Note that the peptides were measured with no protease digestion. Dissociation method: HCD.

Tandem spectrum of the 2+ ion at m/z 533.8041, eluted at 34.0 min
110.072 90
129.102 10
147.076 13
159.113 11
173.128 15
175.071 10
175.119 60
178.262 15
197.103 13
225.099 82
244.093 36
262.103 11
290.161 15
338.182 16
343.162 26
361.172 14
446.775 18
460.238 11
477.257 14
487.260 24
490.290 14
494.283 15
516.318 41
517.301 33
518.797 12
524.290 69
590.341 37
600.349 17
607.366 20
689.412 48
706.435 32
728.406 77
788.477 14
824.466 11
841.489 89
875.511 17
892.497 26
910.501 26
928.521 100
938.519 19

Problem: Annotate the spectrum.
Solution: 175.119 y1+, 338.182 y2+, 494.283 y3+, 607.366 y4+, 706.435 y5+, 446.775 y7++, 490.290 y8++, 175.071 b2+, 262.103 b3+, 361.172 b4+, 460.238 b5+, 477.257 y3-NH3+, 590.341 y4-NH3+, 689.412 y5-NH3+, 788.477 y6-NH3+, 875.511 y7-NH3+, 244.093 b3-H2O+, 343.162 b4-H2O+, 147.076 a2+

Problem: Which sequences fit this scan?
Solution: SSSVVLRYR
Confidence: 99%
Apparently also in the isolation window: HSIGALGPTGR/2 at m/z 533.29, with 225.099 b2+, 487.260 y5+, 600.349 y6+, 728.406 y8+, 841.489 y9+, 928.521 y10+